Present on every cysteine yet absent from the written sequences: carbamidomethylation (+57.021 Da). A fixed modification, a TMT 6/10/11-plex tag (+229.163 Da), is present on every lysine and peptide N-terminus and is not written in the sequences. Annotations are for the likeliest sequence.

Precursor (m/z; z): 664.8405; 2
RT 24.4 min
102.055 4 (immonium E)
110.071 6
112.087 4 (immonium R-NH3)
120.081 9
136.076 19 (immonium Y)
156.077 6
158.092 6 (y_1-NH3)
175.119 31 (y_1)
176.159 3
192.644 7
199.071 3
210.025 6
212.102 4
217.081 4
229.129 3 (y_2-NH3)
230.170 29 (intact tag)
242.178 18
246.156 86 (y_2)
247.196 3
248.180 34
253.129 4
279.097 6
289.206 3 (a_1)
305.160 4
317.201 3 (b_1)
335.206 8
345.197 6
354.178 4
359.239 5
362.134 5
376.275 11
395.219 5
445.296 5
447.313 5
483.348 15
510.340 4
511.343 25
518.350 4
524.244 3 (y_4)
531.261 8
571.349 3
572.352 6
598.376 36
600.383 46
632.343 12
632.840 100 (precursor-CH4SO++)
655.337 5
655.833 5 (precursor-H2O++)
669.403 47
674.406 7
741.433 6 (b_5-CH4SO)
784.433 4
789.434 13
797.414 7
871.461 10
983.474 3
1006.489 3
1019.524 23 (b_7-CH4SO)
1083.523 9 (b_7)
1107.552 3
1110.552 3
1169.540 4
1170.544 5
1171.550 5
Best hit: SM(ox)VIEYDAR
Chance of being right: 0.98
Close rivals: none in contention
Modifications: oxidation on M2; Calculated mass: 1327.6645 Da; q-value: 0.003; Neutral mass: 1327.666 Da; Order taken from the database: M2-E5, Y6-D7

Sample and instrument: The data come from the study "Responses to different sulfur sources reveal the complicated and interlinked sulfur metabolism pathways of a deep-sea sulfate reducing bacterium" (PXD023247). Sample species: Oceanidesulfovibrio marinus. Sample details: run type: fraction series; strain: CS1; material: cells. Proteolysis: trypsin. The measurements used Q Exactive Plus as the mass spectrometer and HCD for fragmentation.